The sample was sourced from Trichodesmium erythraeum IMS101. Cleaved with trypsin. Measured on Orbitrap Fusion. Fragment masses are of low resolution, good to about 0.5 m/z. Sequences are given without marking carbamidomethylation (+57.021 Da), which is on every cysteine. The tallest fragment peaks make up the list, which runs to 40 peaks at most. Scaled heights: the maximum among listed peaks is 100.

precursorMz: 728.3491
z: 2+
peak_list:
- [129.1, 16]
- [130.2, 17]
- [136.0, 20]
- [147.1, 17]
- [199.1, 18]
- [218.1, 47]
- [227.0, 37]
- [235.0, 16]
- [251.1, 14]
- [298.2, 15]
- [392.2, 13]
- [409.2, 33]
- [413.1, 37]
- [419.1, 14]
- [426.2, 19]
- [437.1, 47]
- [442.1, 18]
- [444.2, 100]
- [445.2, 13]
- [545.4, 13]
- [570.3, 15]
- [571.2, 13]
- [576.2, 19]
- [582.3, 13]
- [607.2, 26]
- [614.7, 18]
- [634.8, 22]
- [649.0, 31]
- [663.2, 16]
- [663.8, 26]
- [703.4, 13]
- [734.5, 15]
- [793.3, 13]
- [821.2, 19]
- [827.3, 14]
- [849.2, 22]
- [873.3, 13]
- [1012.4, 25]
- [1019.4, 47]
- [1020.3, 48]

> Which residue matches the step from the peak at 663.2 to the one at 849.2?
The match is tryptophan (W): gap 186.0, residue mass 186.1.

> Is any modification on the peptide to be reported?
No, none to report.

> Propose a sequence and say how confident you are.
  ADIHPEWYPEAK - very high

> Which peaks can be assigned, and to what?
y4 = 444.2, y8 = 1019.4, b4 = 437.1, y2 = 218.1, a4 = 409.2, y5 = 607.2, b8 = 1012.4, b7 = 849.2, Y immonium = 136.0, y4-H2O = 426.2, y1 = 147.1, y1-H2O = 129.1, b6 = 663.2, b4-H2O = 419.1, y6 = 793.3, y4 isotope = 445.2

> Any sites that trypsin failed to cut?
There are none.